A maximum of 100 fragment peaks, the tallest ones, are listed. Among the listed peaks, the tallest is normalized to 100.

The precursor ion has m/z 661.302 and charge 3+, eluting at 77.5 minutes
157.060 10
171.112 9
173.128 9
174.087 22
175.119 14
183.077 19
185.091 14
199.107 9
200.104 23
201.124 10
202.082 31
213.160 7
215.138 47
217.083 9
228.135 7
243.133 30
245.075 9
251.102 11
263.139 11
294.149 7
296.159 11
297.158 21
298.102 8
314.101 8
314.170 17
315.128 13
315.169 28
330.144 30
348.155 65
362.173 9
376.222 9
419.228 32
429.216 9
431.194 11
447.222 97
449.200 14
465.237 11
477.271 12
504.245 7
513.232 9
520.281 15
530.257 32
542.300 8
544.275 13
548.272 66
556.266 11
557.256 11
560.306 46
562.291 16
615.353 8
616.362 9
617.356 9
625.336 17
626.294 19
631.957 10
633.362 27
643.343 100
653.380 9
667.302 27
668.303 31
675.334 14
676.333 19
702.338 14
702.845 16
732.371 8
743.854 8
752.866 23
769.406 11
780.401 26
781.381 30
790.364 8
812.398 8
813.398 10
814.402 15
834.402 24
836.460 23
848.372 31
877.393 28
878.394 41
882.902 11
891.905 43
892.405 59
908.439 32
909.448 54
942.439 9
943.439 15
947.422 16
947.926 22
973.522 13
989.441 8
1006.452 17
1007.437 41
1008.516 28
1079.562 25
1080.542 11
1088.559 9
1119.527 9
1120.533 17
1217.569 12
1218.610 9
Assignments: 175.119 is y1+; 836.460 is y7+; 973.522 is y8+; 1088.559 is y9+; 1217.569 is y10+; 702.338 is y11++; 752.866 is y12++; 834.402 is y13++; 891.905 is y14++; 200.104 is b2+; 315.128 is b3+; 743.854 is y12-H2O++; 882.902 is y14-H2O++; 947.422 is y15-NH3++; 183.077 is b2-NH3+; 298.102 is b3-NH3+; 702.845 is y11++ isotope; 892.405 is y14++ isotope; 947.926 is y15-NH3++ isotope
Rank 1: AQDYTWEDHGYSLIQR (strong, 90%)
Molecular formula: C88H124N24O29
From protein: Sestrin-2 isoform X1 (Sesn2, A0A9J7FAJ4)
Observed mass: 1980.884 Da

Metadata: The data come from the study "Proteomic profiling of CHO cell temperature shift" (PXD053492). The origin of the sample is Cricetulus griseus. Experimental condition: strain: CHO-K1 (monoclonal antibody producing); material: cells; medium: SFM-II; treatment: temperature shift to 31 °C. The proteins underwent trypsin digestion. Acquisition: HCD on Orbitrap Eclipse.